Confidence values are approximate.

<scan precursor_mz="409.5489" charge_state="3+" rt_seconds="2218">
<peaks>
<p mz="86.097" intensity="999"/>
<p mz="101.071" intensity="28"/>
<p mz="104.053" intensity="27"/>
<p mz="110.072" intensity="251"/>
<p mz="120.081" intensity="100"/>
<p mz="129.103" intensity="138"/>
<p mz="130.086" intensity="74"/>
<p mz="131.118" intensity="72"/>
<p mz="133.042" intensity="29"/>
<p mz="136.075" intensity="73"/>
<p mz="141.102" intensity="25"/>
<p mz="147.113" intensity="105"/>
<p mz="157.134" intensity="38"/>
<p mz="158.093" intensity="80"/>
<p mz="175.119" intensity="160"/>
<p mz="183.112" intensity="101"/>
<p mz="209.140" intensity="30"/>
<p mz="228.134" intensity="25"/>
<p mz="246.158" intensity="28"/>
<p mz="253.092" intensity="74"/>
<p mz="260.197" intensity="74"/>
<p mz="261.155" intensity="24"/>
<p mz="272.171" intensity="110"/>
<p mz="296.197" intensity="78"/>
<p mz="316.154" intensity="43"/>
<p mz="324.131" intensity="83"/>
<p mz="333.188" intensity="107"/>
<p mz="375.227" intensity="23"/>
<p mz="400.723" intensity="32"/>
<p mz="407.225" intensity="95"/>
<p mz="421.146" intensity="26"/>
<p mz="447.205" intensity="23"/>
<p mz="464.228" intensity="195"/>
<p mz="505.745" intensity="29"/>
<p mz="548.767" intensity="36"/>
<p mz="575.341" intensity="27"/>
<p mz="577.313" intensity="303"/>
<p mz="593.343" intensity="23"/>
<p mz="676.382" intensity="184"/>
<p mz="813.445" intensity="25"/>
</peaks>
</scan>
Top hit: LNADHVIMGTR
Certainty: 0.99
Mods: none
Molecular formula: C51H87N17O16S
Calculated mass: 1225.6237 Da
Backbone bonds with an ion: 7 of 10
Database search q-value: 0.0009
Protein's organism: Dreissena polymorpha
Peak annotations:
86.097 Imm-L/I
104.053 Imm-M
110.072 Imm-H
158.093 y1-NH3
175.119 y1
228.134 b2
253.092 DH internal
324.131 ADH internal
333.188 y3
407.225 y7^2
447.205 y4-NH3
464.228 y4
548.767 y10-NH3^2
577.313 y5
676.382 y6
813.445 y7

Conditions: Taxon: Dreissena polymorpha. Peptides were produced with trypsin as the protease. The instrument used was Q Exactive HF.